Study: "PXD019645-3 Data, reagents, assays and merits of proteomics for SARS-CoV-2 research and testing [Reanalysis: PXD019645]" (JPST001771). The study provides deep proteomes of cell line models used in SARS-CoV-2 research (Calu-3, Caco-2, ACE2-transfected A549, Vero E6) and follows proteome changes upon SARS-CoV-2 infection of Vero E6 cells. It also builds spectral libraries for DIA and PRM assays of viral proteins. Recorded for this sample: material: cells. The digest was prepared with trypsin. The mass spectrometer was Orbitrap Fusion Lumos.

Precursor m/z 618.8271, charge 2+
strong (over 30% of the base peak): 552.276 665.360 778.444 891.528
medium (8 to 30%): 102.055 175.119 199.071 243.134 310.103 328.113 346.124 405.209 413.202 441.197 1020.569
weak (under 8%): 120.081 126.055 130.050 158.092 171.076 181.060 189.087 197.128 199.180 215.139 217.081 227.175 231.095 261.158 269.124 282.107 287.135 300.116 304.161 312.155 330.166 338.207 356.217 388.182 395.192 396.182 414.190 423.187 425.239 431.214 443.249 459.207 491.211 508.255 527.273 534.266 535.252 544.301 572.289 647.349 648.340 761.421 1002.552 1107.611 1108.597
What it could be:
1. ESELLLFTER, confident
Modified residues: none | Formula: C55H89N13O19 | Monoisotopic mass: 1235.6398 Da | Explained intensity: 88%
Fragment matches: 102.06 -> a1; 120.08 -> immonium F; 158.09 -> y1-NH3; 175.12 -> y1; 189.09 -> a2; 199.07 -> b2-H2O; 199.18 -> internal-LL-CO; 215.14 -> internal-EL-CO; 217.08 -> b2; 227.18 -> internal-LL; 243.13 -> internal-EL; 261.16 -> internal-LF; 287.14 -> y2-NH3; 304.16 -> y2; 312.16 -> internal-SEL-H2O; 328.11 -> b3-H2O; 330.17 -> internal-SEL; 338.21 -> internal-ELL-H2O; 346.12 -> b3; 356.22 -> internal-ELL; 388.18 -> y3-NH3; 405.21 -> y3; 431.21 -> a4; 441.20 -> b4-H2O; 443.25 -> internal-SELL; 459.21 -> b4; 534.27 -> y4-H2O; 535.25 -> y4-NH3; 552.28 -> y4; 572.29 -> b5; 647.35 -> y5-H2O; 648.34 -> y5-NH3; 665.36 -> y5; 761.42 -> y6-NH3; 778.44 -> y6; 891.53 -> y7; 1002.55 -> y8-H2O; 1020.57 -> y8; 1107.61 -> y9